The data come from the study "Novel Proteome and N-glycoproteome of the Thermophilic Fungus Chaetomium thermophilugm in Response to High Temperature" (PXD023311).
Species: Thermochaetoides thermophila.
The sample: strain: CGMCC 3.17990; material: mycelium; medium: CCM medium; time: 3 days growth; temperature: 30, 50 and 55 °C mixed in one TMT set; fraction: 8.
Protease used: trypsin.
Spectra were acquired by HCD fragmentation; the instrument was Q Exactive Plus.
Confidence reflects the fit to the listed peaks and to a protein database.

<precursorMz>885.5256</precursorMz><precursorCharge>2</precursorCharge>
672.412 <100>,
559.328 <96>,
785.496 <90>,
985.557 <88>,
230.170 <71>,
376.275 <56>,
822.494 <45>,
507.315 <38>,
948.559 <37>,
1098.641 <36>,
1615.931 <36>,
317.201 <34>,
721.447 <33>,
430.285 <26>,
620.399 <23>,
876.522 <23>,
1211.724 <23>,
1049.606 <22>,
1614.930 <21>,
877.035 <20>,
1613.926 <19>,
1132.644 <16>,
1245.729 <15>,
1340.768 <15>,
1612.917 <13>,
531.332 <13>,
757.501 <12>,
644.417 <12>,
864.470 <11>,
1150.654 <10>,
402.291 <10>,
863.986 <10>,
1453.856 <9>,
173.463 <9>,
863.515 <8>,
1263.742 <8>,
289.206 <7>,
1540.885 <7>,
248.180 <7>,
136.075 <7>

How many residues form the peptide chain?
11 amino acid residues.

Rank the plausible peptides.
  [+229.1629]-SLELIYTTLMK[+229.1629] 99%

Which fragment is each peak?
672.41 is b4, 559.33 is b3, 785.50 is b5, 985.56 is y6, 230.17 is whole tag, 376.28 is y1, 822.49 is y5, 507.32 is y2, 948.56 is b6, 1098.64 is y7, 317.20 is b1, 721.45 is y4, 430.29 is b2, 620.40 is y3, 876.52 is p-H2O++, 1211.72 is y8, 1049.61 is b7, 1132.64 is b8-H2O, 1245.73 is b9-H2O, 1340.77 is y9, 531.33 is a3, 757.50 is a5, 644.42 is a4, 1150.65 is b8, 402.29 is a2, 1453.86 is y10, 1263.74 is b9, 289.21 is a1, 136.08 is immonium Y

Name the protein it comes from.
mRNA decay factor PAT1 domain-containing protein (CTHT_0037140, G0S7Q2, Chaetomium thermophilum), residues 552 to 562.

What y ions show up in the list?
y1, y2, y3, y4, y5, y6, y7, y8, y9 and y10.

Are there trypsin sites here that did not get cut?
None present.

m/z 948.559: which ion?
m/z 948.559 represents b6, namely the first 6 residues (SLELIY), charge 1+.